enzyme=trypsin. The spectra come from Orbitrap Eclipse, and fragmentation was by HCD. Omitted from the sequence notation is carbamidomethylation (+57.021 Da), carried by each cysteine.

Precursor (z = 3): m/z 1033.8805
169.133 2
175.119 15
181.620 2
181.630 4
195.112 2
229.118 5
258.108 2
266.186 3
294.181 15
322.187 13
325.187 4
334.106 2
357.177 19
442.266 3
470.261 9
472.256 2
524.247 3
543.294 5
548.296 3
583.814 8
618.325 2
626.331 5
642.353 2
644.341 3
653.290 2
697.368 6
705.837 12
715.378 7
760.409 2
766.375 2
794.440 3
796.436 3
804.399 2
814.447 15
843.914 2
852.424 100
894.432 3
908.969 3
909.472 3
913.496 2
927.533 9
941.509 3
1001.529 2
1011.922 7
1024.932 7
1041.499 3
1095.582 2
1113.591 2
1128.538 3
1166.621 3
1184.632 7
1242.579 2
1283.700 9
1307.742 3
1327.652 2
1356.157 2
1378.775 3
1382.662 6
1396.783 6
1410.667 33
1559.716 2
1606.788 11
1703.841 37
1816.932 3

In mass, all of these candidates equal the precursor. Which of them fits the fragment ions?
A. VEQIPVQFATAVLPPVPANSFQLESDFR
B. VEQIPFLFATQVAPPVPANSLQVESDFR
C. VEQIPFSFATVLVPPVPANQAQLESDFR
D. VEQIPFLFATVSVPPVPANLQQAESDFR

VEQIPVQFATAVLPPVPANSFQLESDFR, option A. b and y ions matched to peaks: 25 for A, 7 for B, 9 for C and 7 for D.

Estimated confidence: confident
Explained peaks: 175.119 -> y1, 195.112 -> internal PP, 229.118 -> b2, 258.108 -> internal EQ, 294.181 -> internal PPV, 322.187 -> y2, 325.187 -> internal PVQ, 357.177 -> b3, 442.266 -> a4, 470.261 -> b4, 472.256 -> internal PVQF, 524.247 -> y4, 543.294 -> internal PVQFA, 644.341 -> internal PVQFAT, 653.290 -> y5, 705.837 -> y12^2+, 766.375 -> y6, 794.440 -> b7, 843.914 -> y15-NH3^2+, 852.424 -> y15^2+, 894.432 -> y7, 908.969 -> y16^2+, 909.472 -> y16^2+ isotope, 941.509 -> b8, 1041.499 -> y8, 1095.582 -> b10-H2O, 1113.591 -> b10, 1128.538 -> y9, 1166.621 -> b11-H2O, 1184.632 -> b11, 1242.579 -> y10, 1283.700 -> b12, 1378.775 -> b13-H2O, 1396.783 -> b13, 1410.667 -> y12, 1606.788 -> y14, 1703.841 -> y15, 1816.932 -> y16